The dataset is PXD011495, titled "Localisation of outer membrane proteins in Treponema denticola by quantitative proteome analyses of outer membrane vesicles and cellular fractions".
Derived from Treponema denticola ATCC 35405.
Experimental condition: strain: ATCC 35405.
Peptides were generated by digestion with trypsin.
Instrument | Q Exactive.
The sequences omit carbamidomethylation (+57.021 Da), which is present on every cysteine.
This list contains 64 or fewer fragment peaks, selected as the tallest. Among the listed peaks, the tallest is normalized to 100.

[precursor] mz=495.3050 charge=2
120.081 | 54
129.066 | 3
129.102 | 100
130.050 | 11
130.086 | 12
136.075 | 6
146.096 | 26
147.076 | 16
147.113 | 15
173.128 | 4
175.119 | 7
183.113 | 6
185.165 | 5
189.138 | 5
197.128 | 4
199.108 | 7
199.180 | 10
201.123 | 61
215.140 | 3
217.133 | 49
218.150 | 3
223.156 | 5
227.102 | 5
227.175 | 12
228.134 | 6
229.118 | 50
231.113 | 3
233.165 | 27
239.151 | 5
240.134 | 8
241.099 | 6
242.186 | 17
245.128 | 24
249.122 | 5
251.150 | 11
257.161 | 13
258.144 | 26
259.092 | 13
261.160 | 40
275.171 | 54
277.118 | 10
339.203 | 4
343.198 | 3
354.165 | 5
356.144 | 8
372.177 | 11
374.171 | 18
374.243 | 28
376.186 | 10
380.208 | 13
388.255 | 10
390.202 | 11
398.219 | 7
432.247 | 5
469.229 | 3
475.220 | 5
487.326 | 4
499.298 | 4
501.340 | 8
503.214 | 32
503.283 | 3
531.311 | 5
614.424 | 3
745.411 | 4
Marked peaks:
  201.123 a2
  120.081 Imm-F
  275.171 y2
  229.118 b2
  374.243 internal-FIL
  258.144 y2-NH3
  147.076 y1
  257.161 y2-H2O
  390.202 internal-EFI
  130.050 y1-NH3
  388.255 y3
  376.186 b3
  501.340 y4
  487.326 internal-FILI
  129.066 y1-H2O
  503.283 internal-EFIL
  614.424 y5
Peptide: VEFILIKQ (prob. 99%)
Chemical formula: C48H80N10O12; Monoisotopic mass: 988.5957 Da; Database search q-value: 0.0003; Species: Treponema denticola; Observed mass: 988.595 Da